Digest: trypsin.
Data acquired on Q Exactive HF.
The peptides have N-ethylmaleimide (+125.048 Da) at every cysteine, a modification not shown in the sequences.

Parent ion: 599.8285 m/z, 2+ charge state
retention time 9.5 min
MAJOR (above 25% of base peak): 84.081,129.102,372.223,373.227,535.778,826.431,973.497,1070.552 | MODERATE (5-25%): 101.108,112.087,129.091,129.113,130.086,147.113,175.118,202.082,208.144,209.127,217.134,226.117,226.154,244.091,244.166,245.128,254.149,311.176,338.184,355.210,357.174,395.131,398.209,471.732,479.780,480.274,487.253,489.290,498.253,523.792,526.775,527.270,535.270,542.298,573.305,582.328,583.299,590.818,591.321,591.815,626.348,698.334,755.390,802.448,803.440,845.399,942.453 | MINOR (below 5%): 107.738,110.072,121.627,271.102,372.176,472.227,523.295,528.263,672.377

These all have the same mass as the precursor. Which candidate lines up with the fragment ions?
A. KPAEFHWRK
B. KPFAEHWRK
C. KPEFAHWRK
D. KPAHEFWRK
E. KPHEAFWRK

The peptide is KPFAEHWRK (B). The b and y ions that match come to 10 for A, 13 for B, 10 for C, 8 for D and 8 for E.

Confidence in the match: confident, 99%
Peaks accounted for:
m/z 84.081: K-NH3 immonium
m/z 101.108: a1
m/z 110.072: H immonium
m/z 112.087: R-NH3 immonium
m/z 129.102: y1-H2O
m/z 129.113: R immonium
m/z 130.086: y1-NH3
m/z 147.113: y1
m/z 208.144: b2-H2O
m/z 209.127: b2-NH3
m/z 217.134: int PF-CO
m/z 226.154: b2
m/z 245.128: int PF
m/z 355.210: b3-H2O
m/z 373.227: b3
m/z 487.253: y7²⁺
m/z 489.290: y3
m/z 526.775: b8²⁺
m/z 527.270: y8-NH3²⁺
m/z 535.778: y8²⁺
m/z 573.305: b5
m/z 590.818: p-H2O²⁺
m/z 591.321: p-NH3²⁺
m/z 626.348: y4
m/z 755.390: y5
m/z 826.431: y6
m/z 973.497: y7
m/z 1070.552: y8